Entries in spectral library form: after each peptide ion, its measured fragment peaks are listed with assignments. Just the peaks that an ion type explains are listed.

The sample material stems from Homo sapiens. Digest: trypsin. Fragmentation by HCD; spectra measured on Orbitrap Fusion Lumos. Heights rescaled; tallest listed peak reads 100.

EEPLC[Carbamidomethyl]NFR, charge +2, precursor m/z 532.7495
102.055 <3>(a1+) 120.082 <12>(immonium F) 133.043 <5>(immonium C(cam)) 158.093 <3>(y1-NH3+)
175.121 <12>(y1+) 183.151 <36>(int PL-CO) 211.146 <10>(int PL) 231.100 <25>(a2+)
241.083 <10>(b2-H2O+) 259.095 <9>(b2+) 275.084 <2>(int C[Carbamidomethyl]N) 322.190 <7>(y2+)
338.137 <7>(b3-H2O+) 371.178 <6>(int PLC[Carbamidomethyl]) 403.705 <62>(y6++) 436.235 <18>(y3+)
485.225 <2>(int PLC[Carbamidomethyl]N) 579.234 <4>(y4-NH3+) 596.266 <91>(y4+) 709.351 <62>(y5+)
789.378 <6>(y6-NH3+) 806.405 <100>(y6+)
ID confidence: 0.99

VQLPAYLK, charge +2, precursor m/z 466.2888
129.104 <63>(y1-H2O+) 130.088 <20>(y1-NH3+) 136.077 <14>(immonium Y) 147.114 <41>(y1+)
211.109 <27>(b2-NH3+) 228.136 <78>(b2+) 260.199 <31>(y2+) 296.179 <10>(y5++)
423.265 <23>(y3+) 494.302 <11>(y4+) 591.356 <100>(y5+) 672.375 <25>(b6+)
704.442 <77>(y6+) 815.476 <24>(y7-NH3+) 832.497 <7>(y7+)
ID confidence: 0.99

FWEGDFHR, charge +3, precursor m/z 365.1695
102.055 <2>(immonium E) 110.072 <9>(immonium H) 120.082 <100>(immonium F) 156.593 <4>(y2++)
158.093 <4>(y1-NH3+) 159.093 <31>(immonium W) 175.120 <30>(y1+) 230.129 <9>(y3++)
285.135 <5>(int FH) 295.153 <4>(y2-NH3+) 306.162 <9>(a2+) 312.180 <20>(y2+)
316.150 <2>(y5++) 371.670 <6>(y6-H2O++) 442.220 <3>(y3-NH3+) 459.250 <26>(y3+)
465.203 <3>(y7-NH3++) 557.255 <2>(y4-NH3+) 574.279 <6>(y4+) 631.299 <19>(y5+)
742.331 <4>(y6-H2O+) 760.342 <13>(y6+)
ID confidence: 0.99

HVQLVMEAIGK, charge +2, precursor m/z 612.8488
104.053 <5>(immonium M) 110.072 <29>(immonium H) 129.104 <30>(y1-H2O+) 130.087 <10>(y1-NH3+)
147.114 <14>(y1+) 186.125 <20>(y2-H2O+) 204.135 <24>(y2+) 209.143 <34>(a2+)
237.136 <26>(b2+) 242.151 <10>(int AIG) 317.221 <10>(y3+) 347.183 <11>(b3-H2O+)
577.352 <12>(b5+) 648.343 <10>(y6+) 730.393 <100>(y7-NH3+) 837.438 <13>(b7+)
908.472 <19>(b8+) 971.534 <9>(y9-NH3+) 988.555 <23>(y9+)
ID confidence: 0.99